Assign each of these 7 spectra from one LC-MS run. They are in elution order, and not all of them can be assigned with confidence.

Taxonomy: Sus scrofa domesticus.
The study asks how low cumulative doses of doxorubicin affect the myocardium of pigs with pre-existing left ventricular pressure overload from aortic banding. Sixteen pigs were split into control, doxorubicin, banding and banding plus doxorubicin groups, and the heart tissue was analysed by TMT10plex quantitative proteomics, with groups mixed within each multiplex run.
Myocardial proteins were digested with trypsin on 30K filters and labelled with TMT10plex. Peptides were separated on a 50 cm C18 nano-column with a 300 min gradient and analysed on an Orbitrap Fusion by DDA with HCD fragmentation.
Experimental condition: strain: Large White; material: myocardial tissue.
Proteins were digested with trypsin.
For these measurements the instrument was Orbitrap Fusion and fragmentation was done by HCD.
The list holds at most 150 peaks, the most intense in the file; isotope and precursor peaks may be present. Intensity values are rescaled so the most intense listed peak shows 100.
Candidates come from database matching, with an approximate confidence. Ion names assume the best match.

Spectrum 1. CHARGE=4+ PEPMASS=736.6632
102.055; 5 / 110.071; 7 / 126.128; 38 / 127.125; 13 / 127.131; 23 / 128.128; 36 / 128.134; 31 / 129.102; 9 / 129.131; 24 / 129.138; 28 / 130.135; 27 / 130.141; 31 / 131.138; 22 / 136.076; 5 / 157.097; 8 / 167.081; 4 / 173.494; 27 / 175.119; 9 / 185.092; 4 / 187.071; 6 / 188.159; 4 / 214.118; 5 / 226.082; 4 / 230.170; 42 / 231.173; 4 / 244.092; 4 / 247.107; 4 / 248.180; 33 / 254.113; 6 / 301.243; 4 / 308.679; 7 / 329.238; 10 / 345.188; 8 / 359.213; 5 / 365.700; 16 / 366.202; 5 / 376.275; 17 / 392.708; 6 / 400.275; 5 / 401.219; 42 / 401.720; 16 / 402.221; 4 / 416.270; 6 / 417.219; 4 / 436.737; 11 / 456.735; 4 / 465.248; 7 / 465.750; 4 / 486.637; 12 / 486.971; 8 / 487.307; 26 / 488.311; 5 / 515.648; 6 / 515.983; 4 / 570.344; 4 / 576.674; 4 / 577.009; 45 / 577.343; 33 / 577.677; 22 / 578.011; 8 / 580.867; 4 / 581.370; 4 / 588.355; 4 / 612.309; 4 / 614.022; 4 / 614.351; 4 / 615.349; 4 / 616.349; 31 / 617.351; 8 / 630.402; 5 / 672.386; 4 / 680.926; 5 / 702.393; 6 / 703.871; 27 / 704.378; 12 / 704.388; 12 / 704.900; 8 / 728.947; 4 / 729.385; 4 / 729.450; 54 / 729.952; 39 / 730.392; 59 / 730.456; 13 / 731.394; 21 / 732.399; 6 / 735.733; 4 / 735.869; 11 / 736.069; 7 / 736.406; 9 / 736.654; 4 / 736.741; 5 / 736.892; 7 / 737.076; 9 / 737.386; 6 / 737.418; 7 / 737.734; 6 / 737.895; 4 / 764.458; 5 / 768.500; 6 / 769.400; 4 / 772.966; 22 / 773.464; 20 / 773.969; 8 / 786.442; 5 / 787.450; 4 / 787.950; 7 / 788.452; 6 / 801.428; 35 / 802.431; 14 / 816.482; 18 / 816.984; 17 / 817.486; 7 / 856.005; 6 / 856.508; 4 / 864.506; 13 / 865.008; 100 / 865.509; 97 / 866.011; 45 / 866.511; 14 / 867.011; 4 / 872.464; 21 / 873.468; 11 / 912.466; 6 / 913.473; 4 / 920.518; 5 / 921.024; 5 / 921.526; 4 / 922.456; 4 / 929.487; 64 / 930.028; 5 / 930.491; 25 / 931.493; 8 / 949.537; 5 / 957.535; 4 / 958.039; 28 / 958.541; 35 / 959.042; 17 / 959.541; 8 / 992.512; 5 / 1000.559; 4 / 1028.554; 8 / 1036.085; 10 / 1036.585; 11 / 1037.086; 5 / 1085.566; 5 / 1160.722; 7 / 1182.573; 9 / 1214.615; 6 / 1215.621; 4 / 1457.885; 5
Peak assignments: 175.119 y1, 704.388 y10^2, 616.349 b4, 730.392 b5, 801.428 b6, 912.466 b7-H2O, 487.307 a3, 588.355 a4, 702.393 a5, 102.055 E immonium, 136.076 Y immonium, 230.170 whole tag, 126.128 tag reporter, 127.125 tag reporter, 127.131 tag reporter, 128.128 tag reporter, 128.134 tag reporter, 129.131 tag reporter, 129.138 tag reporter, 130.135 tag reporter, 130.141 tag reporter, 131.138 tag reporter, 231.173 whole tag+i, 488.311 a3+i, 617.351 b4+i, 731.394 b5+i, 732.399 b5+2i, 802.431 b6+i, 913.473 b7-H2O+i
Candidate: [+229.1629]-DIGTNAEITYLIRSGNEQGK[+229.1629]FR via the M+3 peak
Assignment confidence: 70%
Next best: something else, probability 30%

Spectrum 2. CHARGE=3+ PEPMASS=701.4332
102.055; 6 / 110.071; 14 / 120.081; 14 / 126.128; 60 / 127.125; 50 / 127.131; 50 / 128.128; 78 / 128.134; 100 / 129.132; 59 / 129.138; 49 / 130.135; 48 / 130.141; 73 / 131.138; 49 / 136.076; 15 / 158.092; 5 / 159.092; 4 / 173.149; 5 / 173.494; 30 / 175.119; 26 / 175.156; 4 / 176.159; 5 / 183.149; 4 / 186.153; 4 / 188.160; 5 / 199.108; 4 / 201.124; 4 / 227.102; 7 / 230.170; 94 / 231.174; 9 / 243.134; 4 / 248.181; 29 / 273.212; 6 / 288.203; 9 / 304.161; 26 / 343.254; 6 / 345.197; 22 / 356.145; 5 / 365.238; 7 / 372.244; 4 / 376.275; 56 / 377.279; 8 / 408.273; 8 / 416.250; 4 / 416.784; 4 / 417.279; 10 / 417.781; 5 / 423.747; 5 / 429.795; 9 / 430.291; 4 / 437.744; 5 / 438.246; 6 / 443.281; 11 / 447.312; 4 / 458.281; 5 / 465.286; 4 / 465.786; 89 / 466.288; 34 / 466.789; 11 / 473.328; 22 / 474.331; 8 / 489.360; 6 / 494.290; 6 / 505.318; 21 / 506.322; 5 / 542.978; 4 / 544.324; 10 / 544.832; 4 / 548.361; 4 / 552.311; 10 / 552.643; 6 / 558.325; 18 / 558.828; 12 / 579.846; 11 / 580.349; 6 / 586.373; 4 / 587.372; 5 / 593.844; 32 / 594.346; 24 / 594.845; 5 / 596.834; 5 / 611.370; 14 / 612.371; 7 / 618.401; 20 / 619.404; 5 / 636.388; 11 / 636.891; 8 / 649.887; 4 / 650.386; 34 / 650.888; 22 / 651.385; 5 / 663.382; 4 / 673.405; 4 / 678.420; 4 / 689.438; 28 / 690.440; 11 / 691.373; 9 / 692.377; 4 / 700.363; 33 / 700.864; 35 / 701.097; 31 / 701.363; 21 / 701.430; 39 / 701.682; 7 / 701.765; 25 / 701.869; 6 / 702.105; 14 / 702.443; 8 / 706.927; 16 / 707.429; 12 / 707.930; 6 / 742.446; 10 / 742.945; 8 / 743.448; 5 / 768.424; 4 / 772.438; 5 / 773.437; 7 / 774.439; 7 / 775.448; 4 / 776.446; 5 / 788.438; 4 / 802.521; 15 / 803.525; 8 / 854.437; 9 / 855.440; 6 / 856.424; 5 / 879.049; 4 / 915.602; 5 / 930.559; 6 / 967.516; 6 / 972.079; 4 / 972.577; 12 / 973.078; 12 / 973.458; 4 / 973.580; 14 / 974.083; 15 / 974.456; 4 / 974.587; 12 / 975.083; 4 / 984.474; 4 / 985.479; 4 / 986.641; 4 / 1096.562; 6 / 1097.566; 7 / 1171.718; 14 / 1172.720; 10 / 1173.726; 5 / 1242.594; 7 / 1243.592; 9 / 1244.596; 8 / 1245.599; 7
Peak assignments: 376.275 y1, 505.318 y2, 618.401 y3, 689.438 y4, 802.521 y5, 915.602 y6, 986.641 y7, 1171.718 y9, 879.049 y12^2, 345.197 b1, 458.281 b2, 408.273 b3^2, 930.559 b4, 465.786 b4^2, 494.290 b5^2, 558.325 b6^2, 593.844 b7^2, 650.386 b8^2, 706.927 b9^2, 742.446 b10^2, 430.291 a2, 701.097 precursor^3, 586.373 int IK[+229.1629]N[+0.9840], 102.055 E immonium, 230.170 whole tag, 126.128 tag reporter, 127.125 tag reporter, 127.131 tag reporter, 128.128 tag reporter, 128.134 tag reporter, 129.132 tag reporter, 129.138 tag reporter, 130.135 tag reporter, 130.141 tag reporter, 131.138 tag reporter, 231.174 whole tag+i, 377.279 y1+i, 466.288 b4^2+i, 466.789 b4^2+2i, 506.322 y2+i, 558.828 b6^2+i, 587.372 int IK[+229.1629]N[+0.9840]+i, 594.346 b7^2+i, 594.845 b7^2+2i, 619.404 y3+i, 650.888 b8^2+i, 651.385 b8^2+2i, 690.440 y4+i, 701.430 precursor^3+i, 701.765 precursor^3+2i, 702.105 precursor^3+3i, 707.429 b9^2+i, 707.930 b9^2+2i, 742.945 b10^2+i, 743.448 b10^2+2i, 803.525 y5+i, 1172.720 y9+i, 1173.726 y9+2i
Candidate: [+229.1629]-DIK[+229.1629]N[+0.9840]GQALLALEK[+229.1629] via the M+1 peak
Assignment confidence: 90%

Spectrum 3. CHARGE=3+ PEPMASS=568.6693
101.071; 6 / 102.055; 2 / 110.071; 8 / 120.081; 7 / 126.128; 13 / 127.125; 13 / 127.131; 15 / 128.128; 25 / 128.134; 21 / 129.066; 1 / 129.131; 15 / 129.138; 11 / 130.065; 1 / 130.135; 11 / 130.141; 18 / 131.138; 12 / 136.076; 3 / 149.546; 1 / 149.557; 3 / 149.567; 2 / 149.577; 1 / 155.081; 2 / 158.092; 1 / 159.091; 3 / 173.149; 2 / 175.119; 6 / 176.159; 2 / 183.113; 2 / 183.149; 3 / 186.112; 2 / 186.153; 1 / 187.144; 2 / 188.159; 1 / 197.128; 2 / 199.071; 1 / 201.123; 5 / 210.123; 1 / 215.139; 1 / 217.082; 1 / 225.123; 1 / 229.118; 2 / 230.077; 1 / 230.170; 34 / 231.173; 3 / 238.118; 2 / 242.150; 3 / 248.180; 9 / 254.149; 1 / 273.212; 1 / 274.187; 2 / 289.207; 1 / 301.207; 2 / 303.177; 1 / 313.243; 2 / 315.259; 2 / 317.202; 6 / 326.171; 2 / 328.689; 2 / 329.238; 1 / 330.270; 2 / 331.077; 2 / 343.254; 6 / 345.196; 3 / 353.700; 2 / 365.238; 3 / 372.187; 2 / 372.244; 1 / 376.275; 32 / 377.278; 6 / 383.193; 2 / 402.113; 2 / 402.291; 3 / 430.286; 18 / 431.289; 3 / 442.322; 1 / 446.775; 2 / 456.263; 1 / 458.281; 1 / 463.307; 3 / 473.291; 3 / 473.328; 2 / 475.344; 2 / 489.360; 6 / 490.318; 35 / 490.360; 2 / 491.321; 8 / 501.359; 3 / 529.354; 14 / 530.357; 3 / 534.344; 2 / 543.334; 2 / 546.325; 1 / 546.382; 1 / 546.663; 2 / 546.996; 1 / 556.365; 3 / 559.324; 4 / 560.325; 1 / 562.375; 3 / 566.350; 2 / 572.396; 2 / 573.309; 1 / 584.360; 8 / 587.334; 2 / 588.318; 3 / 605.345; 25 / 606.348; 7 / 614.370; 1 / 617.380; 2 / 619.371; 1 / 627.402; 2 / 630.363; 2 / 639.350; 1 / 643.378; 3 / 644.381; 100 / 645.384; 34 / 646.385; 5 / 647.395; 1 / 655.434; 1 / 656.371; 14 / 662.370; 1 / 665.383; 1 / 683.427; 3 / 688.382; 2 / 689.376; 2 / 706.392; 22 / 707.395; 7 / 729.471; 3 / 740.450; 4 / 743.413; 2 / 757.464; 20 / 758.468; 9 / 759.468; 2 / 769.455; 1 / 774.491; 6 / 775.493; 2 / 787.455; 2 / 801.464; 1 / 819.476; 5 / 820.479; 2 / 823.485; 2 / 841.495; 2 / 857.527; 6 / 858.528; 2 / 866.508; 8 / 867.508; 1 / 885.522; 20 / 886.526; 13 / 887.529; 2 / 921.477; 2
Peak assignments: 376.275 y1, 490.318 y2, 605.345 y3, 303.177 y3^2, 706.392 y4, 353.700 y4^2, 819.476 y5, 317.202 b1, 430.286 b2, 529.354 b3, 644.381 b4, 757.464 b5, 885.522 b6, 473.291 y2-NH3, 587.334 y3-H2O, 688.382 y4-H2O, 801.464 y5-H2O, 289.207 a1, 402.291 a2, 501.359 a3, 729.471 a5, 857.527 a6, 187.144 int LT-CO, 197.128 int LT-H2O, 199.071 int TN[+0.9840]-H2O, 201.123 int DL-CO, 215.139 int LT, 217.082 int TN[+0.9840], 229.118 int DL, 230.077 int N[+0.9840]N, 242.150 int LQ, 101.071 Q immonium, 230.170 whole tag, 126.128 tag reporter, 127.125 tag reporter, 127.131 tag reporter, 128.128 tag reporter, 128.134 tag reporter, 129.131 tag reporter, 129.138 tag reporter, 130.135 tag reporter, 130.141 tag reporter, 131.138 tag reporter, 231.173 whole tag+i, 377.278 y1+i, 431.289 b2+i, 491.321 y2+i, 530.357 b3+i, 606.348 y3+i, 645.384 b4+i, 646.385 b4+2i, 707.395 y4+i, 758.468 b5+i, 759.468 b5+2i, 820.479 y5+i, 858.528 a6+i, 886.526 b6+i, 887.529 b6+2i
Candidate: [+229.1629]-SLVDLQLTN[+0.9840]NK[+229.1629]
Assignment confidence: 99%

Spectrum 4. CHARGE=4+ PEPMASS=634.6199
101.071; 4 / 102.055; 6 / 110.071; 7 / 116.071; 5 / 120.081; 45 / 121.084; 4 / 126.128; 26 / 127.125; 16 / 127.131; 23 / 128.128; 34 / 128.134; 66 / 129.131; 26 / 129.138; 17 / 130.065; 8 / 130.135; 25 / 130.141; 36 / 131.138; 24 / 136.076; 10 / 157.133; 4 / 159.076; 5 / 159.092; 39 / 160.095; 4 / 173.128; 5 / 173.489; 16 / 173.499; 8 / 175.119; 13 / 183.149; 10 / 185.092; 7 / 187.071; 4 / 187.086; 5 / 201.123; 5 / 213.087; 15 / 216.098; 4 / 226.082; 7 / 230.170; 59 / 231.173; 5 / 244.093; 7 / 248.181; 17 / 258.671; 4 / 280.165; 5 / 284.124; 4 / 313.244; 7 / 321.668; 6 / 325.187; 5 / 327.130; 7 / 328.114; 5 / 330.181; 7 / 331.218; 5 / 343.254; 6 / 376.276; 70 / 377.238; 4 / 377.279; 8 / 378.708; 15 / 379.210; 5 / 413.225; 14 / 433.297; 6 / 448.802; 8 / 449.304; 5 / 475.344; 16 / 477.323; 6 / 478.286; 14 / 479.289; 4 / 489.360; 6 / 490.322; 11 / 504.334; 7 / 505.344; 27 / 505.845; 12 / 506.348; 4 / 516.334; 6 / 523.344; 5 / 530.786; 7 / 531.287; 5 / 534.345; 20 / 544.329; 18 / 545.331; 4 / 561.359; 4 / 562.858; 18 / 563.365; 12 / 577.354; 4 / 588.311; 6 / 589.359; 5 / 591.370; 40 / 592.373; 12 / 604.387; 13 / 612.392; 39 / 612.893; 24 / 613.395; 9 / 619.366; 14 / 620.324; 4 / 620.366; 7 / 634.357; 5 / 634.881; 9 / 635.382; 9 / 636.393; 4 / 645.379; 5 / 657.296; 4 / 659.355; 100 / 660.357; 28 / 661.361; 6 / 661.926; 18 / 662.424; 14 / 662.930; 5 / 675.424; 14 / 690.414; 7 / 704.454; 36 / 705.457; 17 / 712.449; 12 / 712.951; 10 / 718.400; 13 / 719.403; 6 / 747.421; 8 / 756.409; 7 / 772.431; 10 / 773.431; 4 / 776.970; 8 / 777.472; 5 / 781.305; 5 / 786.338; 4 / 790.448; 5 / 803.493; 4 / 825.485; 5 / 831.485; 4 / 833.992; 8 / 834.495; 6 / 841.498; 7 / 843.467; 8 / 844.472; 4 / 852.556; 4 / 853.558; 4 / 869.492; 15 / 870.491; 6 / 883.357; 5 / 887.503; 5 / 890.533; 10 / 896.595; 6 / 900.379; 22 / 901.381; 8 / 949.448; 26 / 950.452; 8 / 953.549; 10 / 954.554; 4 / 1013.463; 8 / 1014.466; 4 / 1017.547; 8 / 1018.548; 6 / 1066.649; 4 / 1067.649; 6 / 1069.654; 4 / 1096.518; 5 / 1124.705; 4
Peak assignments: 376.276 y1, 896.595 y3, 448.802 y3^2, 505.344 y4^2, 1124.705 y5, 562.858 y5^2, 612.392 y6^2, 661.926 y7^2, 712.449 y8^2, 776.970 y9^2, 833.992 y10^2, 890.533 y11^2, 544.329 b2, 659.355 b3, 330.181 b3^2, 756.409 b4, 378.708 b4^2, 869.492 b5, 825.485 y10-NH3^2, 321.668 b3-NH3^2, 516.334 a2, 841.498 a5, 325.187 int PLN, 102.055 E immonium, 136.076 Y immonium, 230.170 whole tag, 126.128 tag reporter, 127.125 tag reporter, 127.131 tag reporter, 128.128 tag reporter, 128.134 tag reporter, 129.131 tag reporter, 129.138 tag reporter, 130.135 tag reporter, 130.141 tag reporter, 131.138 tag reporter, 231.173 whole tag+i, 377.279 y1+i, 379.210 b4^2+i, 449.304 y3^2+i, 505.845 y4^2+i, 506.348 y4^2+2i, 545.331 b2+i, 563.365 y5^2+i, 612.893 y6^2+i, 613.395 y6^2+2i, 660.357 b3+i, 661.361 b3+2i, 662.424 y7^2+i, 662.930 y7^2+2i, 712.951 y8^2+i, 777.472 y9^2+i, 834.495 y10^2+i, 870.491 b5+i
Candidate: [+229.1629]-NK[+72.0211]DPLNETVVDLYK[+229.1629]K[+229.1629]
Assignment confidence: 75%
Next best: something else, probability 25%

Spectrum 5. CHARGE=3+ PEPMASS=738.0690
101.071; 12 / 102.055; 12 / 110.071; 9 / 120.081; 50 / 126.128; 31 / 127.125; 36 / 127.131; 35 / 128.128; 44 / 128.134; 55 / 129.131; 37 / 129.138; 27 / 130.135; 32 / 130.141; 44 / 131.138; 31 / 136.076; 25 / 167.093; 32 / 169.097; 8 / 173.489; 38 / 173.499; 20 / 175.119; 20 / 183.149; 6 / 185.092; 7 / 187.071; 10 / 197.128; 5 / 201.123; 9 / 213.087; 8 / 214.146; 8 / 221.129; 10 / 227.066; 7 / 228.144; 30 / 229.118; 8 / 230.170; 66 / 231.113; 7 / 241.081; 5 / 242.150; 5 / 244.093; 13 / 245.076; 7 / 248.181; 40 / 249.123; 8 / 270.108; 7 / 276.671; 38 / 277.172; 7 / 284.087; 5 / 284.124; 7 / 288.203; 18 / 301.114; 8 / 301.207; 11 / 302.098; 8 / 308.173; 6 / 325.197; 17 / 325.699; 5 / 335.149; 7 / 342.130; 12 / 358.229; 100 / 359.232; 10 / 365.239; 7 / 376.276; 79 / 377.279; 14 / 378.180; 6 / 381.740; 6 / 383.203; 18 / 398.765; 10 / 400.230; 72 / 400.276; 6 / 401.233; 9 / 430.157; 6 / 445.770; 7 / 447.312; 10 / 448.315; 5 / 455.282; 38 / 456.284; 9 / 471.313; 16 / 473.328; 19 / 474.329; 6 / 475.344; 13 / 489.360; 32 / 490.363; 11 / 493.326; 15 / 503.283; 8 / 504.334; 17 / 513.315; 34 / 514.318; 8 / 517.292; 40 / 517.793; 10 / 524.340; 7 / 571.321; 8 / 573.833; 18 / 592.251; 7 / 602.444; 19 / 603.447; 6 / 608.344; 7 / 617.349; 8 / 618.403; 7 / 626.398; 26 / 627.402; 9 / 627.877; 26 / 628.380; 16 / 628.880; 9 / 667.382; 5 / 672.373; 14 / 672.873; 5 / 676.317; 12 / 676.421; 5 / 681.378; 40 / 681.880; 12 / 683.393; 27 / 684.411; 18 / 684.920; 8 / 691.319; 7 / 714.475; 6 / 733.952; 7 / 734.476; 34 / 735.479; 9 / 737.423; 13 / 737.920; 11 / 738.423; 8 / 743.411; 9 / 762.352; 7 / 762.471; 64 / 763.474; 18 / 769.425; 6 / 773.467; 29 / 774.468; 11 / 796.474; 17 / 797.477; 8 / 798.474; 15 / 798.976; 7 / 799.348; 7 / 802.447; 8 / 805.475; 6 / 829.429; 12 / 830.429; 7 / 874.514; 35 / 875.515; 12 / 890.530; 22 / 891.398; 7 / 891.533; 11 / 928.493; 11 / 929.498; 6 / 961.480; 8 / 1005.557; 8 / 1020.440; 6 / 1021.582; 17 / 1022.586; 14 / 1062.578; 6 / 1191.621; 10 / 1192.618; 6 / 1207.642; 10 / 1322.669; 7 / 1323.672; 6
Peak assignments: 376.276 y1, 475.344 y2, 762.471 y4, 381.740 y4^2, 890.530 y6, 445.770 y6^2, 683.393 y10^2, 358.229 b2, 301.114 int AND, 101.071 Q immonium, 120.081 F immonium, 230.170 whole tag, 126.128 tag reporter, 127.125 tag reporter, 127.131 tag reporter, 128.128 tag reporter, 128.134 tag reporter, 129.131 tag reporter, 129.138 tag reporter, 130.135 tag reporter, 130.141 tag reporter, 131.138 tag reporter, 359.232 b2+i, 377.279 y1+i, 763.474 y4+i, 891.533 y6+i
Candidate: [+229.1629]-GAANDSTQFTVAGRMVK[+229.1629] via the M+1 peak
Assignment confidence: 25%
Next best: something else, probability 75%

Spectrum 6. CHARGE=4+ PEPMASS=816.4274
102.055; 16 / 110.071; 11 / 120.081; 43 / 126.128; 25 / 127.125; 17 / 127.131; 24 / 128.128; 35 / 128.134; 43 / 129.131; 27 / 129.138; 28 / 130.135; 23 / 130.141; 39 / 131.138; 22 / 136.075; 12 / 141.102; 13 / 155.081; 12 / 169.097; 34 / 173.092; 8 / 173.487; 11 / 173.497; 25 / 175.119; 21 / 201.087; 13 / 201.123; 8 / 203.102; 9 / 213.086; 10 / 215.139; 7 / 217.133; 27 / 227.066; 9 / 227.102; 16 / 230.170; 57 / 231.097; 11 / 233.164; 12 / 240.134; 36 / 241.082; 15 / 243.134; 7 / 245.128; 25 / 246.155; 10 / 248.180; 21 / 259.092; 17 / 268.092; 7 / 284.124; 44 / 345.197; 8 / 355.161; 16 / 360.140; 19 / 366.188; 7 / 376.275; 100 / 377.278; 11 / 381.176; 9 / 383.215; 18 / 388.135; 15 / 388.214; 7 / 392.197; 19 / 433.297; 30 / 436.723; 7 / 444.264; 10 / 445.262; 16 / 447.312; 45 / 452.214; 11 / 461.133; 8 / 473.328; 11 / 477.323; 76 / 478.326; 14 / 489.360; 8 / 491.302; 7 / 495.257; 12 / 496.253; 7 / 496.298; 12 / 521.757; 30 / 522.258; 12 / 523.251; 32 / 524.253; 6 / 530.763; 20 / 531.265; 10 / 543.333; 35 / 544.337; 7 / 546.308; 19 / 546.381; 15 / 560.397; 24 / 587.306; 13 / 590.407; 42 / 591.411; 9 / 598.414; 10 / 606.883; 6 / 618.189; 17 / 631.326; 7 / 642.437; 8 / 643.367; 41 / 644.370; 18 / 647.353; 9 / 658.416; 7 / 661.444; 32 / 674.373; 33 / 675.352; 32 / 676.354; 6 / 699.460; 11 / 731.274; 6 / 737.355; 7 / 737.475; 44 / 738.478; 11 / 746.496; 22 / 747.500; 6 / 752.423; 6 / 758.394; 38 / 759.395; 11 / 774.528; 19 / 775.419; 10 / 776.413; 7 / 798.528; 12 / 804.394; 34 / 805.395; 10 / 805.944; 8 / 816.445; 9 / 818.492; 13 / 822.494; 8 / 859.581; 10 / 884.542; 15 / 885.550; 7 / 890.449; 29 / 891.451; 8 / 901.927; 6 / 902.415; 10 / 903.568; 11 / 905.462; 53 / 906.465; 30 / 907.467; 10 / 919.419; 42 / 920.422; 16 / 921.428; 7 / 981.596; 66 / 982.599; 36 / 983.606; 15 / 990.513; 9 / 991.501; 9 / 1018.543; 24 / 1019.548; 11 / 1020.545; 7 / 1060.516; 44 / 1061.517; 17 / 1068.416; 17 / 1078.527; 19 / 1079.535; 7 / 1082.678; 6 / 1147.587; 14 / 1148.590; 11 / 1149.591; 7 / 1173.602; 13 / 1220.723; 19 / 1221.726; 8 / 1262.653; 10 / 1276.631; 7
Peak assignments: 376.275 y1, 477.323 y2, 590.407 y3, 737.475 y4, 884.542 y5, 981.596 y6, 491.302 y6^2, 1220.723 y9, 752.423 y12^2, 345.197 b1, 444.264 b2, 543.333 b3, 674.373 b4, 775.419 b5, 890.449 b6, 991.501 b7, 1078.527 b8, 1262.653 b10, 1060.516 b8-H2O, 1173.602 b9-H2O, 240.134 int PAA, 284.124 int PGE, 355.161 int APGE, 381.176 int PGEP, 392.197 int PFF, 452.214 int PGEPA, 523.251 int PAAPGE, 631.326 int PAAPFF, 102.055 E immonium, 120.081 F immonium, 230.170 whole tag, 126.128 tag reporter, 127.125 tag reporter, 127.131 tag reporter, 128.128 tag reporter, 128.134 tag reporter, 129.131 tag reporter, 129.138 tag reporter, 130.135 tag reporter, 130.141 tag reporter, 131.138 tag reporter, 377.278 y1+i, 478.326 y2+i, 524.253 int PAAPGE+i, 544.337 b3+i, 591.411 y3+i, 738.478 y4+i, 885.550 y5+i, 891.451 b6+i, 982.599 y6+i, 983.606 y6+2i, 1061.517 b8-H2O+i, 1079.535 b8+i, 1221.726 y9+i
Candidate: [+229.1629]-DVVMTDTSIAEEPAAPGEPAAPFFITK[+229.1629]
Assignment confidence: 99%

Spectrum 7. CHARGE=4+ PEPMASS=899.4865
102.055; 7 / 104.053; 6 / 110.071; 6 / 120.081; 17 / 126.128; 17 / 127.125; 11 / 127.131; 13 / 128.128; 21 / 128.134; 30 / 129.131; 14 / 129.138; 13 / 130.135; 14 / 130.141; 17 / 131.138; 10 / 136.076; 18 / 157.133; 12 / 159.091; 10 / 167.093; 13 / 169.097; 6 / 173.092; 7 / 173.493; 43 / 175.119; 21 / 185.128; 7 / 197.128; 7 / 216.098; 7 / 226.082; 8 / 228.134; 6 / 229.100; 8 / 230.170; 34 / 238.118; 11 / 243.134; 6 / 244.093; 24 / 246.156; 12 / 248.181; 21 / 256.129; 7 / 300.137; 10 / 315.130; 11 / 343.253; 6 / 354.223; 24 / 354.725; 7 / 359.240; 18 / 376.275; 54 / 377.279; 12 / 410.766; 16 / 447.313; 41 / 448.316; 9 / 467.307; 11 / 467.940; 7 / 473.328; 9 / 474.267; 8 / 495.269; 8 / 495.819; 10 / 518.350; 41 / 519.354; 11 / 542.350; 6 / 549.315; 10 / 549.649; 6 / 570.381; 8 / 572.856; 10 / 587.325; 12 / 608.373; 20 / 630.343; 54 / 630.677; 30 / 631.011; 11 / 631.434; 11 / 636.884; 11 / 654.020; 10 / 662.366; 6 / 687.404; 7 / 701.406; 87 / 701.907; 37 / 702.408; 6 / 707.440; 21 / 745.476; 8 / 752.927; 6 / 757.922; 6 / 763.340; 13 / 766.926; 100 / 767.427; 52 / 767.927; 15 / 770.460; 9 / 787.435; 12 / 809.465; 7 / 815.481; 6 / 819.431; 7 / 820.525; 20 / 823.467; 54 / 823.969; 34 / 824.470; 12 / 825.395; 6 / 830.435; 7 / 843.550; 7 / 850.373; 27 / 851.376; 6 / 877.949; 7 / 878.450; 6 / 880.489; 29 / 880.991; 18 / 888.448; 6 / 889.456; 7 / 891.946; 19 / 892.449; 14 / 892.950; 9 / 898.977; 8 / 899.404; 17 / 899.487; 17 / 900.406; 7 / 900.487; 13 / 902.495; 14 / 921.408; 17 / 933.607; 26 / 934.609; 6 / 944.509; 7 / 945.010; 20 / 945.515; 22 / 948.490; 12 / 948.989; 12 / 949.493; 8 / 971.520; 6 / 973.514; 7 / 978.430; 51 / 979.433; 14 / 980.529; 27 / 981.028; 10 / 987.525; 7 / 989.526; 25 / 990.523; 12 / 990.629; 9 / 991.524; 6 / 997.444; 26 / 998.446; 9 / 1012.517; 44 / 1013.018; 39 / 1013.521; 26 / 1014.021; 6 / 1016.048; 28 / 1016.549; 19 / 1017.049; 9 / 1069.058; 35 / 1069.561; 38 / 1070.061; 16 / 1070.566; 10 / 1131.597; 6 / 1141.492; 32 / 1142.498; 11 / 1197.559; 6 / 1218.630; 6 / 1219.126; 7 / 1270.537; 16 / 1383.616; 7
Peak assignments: 376.275 y1, 447.313 y2, 518.350 y3, 631.434 y4, 745.476 y5, 343.253 b1, 587.325 b3, 787.435 b5, 973.514 b6, 1131.597 b8, 891.946 b13^2, 948.490 b14^2, 1012.517 b15^2, 1069.058 b16^2, 1218.630 b19^2, 899.487 precursor^4, 102.055 E immonium, 104.053 M immonium, 110.071 H immonium, 159.091 W immonium, 230.170 whole tag, 126.128 tag reporter, 127.125 tag reporter, 127.131 tag reporter, 128.128 tag reporter, 128.134 tag reporter, 129.131 tag reporter, 129.138 tag reporter, 130.135 tag reporter, 130.141 tag reporter, 131.138 tag reporter, 377.279 y1+i, 448.316 y2+i, 519.354 y3+i, 892.449 b13^2+i, 892.950 b13^2+2i, 948.989 b14^2+i, 949.493 b14^2+2i, 1013.018 b15^2+i, 1013.521 b15^2+2i, 1014.021 b15^2+3i, 1069.561 b16^2+i, 1070.061 b16^2+2i, 1070.566 b16^2+3i, 1219.126 b19^2+i
Candidate: [+229.1629]-LEDSLWTGLTDQH[+57.0215]IQIPMAITAENLAAK[+229.1629]
Assignment confidence: 70%
Next best: something else, probability 30%